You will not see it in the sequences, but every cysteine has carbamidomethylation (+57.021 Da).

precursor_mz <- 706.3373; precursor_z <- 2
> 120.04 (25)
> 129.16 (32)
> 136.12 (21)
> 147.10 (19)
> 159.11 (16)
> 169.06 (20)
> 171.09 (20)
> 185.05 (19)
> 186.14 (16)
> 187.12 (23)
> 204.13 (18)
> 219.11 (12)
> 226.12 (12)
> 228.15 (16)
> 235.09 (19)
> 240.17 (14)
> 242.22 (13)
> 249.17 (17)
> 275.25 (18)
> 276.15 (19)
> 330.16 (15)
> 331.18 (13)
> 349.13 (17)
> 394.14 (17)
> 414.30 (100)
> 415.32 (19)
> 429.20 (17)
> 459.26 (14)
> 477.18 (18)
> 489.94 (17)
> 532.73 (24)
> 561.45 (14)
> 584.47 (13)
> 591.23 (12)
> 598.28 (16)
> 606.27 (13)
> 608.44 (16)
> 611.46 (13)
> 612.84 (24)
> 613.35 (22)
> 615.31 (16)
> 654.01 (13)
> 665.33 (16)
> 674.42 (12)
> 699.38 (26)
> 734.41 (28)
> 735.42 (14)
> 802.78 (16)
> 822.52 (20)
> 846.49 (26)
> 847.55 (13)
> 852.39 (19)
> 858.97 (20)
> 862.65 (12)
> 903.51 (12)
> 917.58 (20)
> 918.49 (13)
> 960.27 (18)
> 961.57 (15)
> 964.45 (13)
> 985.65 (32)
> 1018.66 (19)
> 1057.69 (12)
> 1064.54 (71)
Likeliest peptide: DMM[Oxidation]TAFDGIPLGK 80%; else DM[Oxidation]MTAFDGIPLGK 20%
The peaks do not settle the modification site.
Protein match: Methylmalonyl-CoA mutase, large subunit (Nmar_0954, A9A2D9)
Neutral mass: 1410.660 Da
Assigned peaks for the leading candidate: imm F 120.04 | y1-18 129.16 | y1 147.10 | y2-17 187.12 | y2 204.13 | a2 219.11 | b3 394.14 | y4 414.30 | y4+i 415.32 | y9^2 459.26 | b4-18 477.18 | y6 584.47 | y7 699.38 | y8 846.49 | y8+i 847.55 | y9 917.58 | y9+i 918.49 | y10 1018.66

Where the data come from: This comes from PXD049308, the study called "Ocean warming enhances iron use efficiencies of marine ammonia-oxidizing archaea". The sample comes from Nitrosopumilus maritimus SCM1. For digestion, trypsin was used. The measurements were made on Orbitrap Fusion. The fragment scans are low resolution (about ±0.5 m/z).